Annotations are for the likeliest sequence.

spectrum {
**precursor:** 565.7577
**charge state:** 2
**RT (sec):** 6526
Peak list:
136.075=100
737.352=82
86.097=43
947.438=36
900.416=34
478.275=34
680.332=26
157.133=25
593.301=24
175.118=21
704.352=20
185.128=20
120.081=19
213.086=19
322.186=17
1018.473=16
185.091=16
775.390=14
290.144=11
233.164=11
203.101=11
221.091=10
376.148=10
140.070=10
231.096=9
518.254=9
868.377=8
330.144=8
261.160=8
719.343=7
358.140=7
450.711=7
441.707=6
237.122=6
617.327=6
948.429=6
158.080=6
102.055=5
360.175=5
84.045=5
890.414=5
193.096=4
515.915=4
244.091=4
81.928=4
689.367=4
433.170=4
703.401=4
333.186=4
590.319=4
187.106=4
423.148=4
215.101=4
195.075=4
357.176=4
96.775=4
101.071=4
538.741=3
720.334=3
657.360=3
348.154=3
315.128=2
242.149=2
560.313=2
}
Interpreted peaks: {"imm(E-H2O)": 84.045, "a1": 102.055, "imm(F)": 120.081, "imm(Y)": 136.075, "y1": 175.118, "internal-YG-CO": 193.096, "a2": 203.101, "b2-H2O": 213.086, "internal-YG": 221.091, "b2": 231.096, "y2": 322.186, "y7-H2O++": 360.175, "b3-H2O": 376.148, "internal-YGSD": 423.148, "b4-H2O": 433.170, "y8-H2O++": 441.707, "y8++": 450.711, "y4": 478.275, "y5": 593.301, "y6": 680.332, "y7-H2O": 719.343, "y7-NH3": 720.334, "y7": 737.352, "y8": 900.416}
Best match: ETYGSDGVFR, probability 99%
Mods: none
Molecular formula: C49H71N13O18
Calculated mass: 1129.5040 Da
Precursor error: -2.8 ppm
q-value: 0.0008

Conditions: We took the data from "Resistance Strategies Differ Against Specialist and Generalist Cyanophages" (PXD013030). Recorded for this sample: organism: Synechococcus; treatment: cyanophage infection. Digest: trypsin. The fragmentation method was HCD, and the measurements were made on Q Exactive.